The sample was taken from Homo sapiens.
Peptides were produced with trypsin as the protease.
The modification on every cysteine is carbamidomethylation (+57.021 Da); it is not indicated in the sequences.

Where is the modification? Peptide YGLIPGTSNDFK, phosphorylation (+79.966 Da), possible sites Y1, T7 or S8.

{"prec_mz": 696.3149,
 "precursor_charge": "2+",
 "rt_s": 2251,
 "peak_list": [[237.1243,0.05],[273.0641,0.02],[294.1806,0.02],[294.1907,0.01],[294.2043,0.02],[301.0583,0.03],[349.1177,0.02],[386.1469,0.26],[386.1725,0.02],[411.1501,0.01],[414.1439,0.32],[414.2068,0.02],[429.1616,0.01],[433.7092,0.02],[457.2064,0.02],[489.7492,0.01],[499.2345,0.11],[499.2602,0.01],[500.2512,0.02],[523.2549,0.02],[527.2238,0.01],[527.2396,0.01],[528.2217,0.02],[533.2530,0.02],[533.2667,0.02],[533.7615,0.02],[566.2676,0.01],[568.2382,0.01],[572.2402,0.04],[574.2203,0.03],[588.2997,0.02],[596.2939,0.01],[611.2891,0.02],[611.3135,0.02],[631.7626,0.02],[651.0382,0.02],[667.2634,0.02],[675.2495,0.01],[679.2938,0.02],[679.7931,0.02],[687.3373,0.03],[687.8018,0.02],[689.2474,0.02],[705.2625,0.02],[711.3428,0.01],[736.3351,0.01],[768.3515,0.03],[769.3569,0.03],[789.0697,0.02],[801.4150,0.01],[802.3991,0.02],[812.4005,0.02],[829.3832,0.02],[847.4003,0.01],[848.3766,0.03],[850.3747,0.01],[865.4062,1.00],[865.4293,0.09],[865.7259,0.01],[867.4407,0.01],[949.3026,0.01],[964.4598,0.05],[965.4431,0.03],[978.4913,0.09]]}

Ion(s) b3 at 414.1439, y8 at 865.4062 and y9 at 978.4913: match for Y1, no match for T7. Placement on Y1 fits b3 at 414.1439, y8 at 865.4062 and y9 at 978.4913; placement on S8 does not. It is on Y1, making the peptide Y[+79.9663]GLIPGTSNDFK.

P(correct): 99%
What each peak is:
273.0641	a2
294.1806	y2
301.0583	b2
386.1469	a3
414.1439	b3
457.2064	int. PGTSN
489.7492	y9²⁺
499.2345	a4
523.2549	y4
527.2238	b4
687.8018	parent-NH3²⁺
711.3428	y6
768.3515	y7
847.4003	y8-H2O
848.3766	y8-NH3
865.4062	y8
978.4913	y9